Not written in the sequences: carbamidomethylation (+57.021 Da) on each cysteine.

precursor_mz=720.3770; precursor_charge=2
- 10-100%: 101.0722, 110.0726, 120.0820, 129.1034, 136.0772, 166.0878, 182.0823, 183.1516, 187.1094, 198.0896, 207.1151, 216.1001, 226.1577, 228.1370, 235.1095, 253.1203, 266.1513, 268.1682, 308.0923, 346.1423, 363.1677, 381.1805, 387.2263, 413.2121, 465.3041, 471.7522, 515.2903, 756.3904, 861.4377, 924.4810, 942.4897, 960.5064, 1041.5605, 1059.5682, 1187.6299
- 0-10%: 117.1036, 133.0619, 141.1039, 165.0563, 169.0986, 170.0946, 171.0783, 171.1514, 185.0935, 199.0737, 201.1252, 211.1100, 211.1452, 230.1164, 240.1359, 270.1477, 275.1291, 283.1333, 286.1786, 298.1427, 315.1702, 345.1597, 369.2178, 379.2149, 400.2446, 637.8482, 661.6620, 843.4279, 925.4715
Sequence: KVTQDTTSVVQSF, fairly high
Chemical formula: C62H102N16O23
Theoretical neutral mass: 1438.7304 Da
Precursor error: +6.3 ppm
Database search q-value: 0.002
Protein match: IgM light chain (A0A0C6G6Z2)
Observed mass: 1438.739 Da
Termini: one end was not made by the enzyme
Stretches of unproven order: K1-S8
Peak labels: {"y1": 166.0878, "y2": 253.1203, "imm(F)": 120.0820, "int. VQ": 228.1370, "b9": 960.5064, "y3-18": 363.1677, "imm(Q)": 101.0722, "b10": 1059.5682, "b9-18": 942.4897, "b11": 1187.6299, "y3": 381.1805, "int. QS-18": 198.0896, "int. QS": 216.1001, "b9-18^2": 471.7522, "int. SV": 187.1094, "y2-18": 235.1095, "int. SVV-18": 268.1682, "b10-18": 1041.5605, "b7-18": 756.3904, "b8": 861.4377, "int. TSVV": 387.2263, "int. VQS": 315.1702, "b8-18": 843.4279, "int. SV-18": 169.0986, "int. SVV": 286.1786, "int. TQ": 230.1164, "int. VT": 201.1252, "b2-17": 211.1452}

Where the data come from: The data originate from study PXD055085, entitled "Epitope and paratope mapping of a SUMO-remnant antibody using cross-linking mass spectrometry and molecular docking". The specimen is from Oryctolagus sp. 'Rabbit_OD'. The study characterises a rabbit SUMO-remnant antibody that enriches peptides carrying the NQTGG remnant. It uses de novo sequencing of the antibody after digestion with different proteases, and cross-linking of the antibody with NQTGG-containing peptides, to map the paratope and key residues in the complementarity-determining regions. Conditions of this sample: material: purified SUMO-remnant antibody; treatment: cross-linked with NQTGG peptide (DSS). Proteolysis was carried out with chymotrypsin.